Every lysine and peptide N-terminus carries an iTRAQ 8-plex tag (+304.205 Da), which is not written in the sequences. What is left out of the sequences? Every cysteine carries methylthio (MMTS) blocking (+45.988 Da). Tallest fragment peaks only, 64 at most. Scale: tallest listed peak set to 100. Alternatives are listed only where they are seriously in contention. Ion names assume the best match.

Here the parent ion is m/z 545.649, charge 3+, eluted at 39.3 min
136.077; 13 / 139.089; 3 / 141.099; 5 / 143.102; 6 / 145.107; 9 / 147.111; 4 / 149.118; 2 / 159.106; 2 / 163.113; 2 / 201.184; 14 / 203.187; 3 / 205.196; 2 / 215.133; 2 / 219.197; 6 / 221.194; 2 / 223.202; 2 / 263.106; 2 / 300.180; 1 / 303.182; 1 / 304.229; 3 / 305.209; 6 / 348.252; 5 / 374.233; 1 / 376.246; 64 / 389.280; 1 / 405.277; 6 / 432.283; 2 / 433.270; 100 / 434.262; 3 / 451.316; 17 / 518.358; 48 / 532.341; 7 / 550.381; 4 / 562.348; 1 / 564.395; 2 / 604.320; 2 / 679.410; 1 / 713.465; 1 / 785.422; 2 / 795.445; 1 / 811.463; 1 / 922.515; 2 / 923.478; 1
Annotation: {"451.316": "y1 +K", "550.381": "y2 +V", "433.270": "b1 +Q", "532.341": "b2 +V", "679.410": "b3 +F", "405.277": "a1", "136.077": "Imm-Y"}
Best hit: QVFDQYVK
Estimated probability: 95%
Also possible: none found
Modified residues: only the fixed ones; Elemental formula: C62[13C]14H119N17[15N]2O20; Monoisotopic mass: 1633.9289 Da; Explained intensity: 41%; Bonds covered: 5 of 7; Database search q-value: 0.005; Protein: Transcription elongation regulator 1 (TCERG1, O14776); Protein's organism: Homo sapiens; Precursor neutral mass: 1633.925 Da

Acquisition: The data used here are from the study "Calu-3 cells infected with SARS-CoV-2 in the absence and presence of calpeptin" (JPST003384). The sample was prepared from Homo sapiens. Recorded for this sample: strain: Calu-3; material: cells. The peptides come from proteins digested with trypsin. Data were collected on TripleTOF 5600.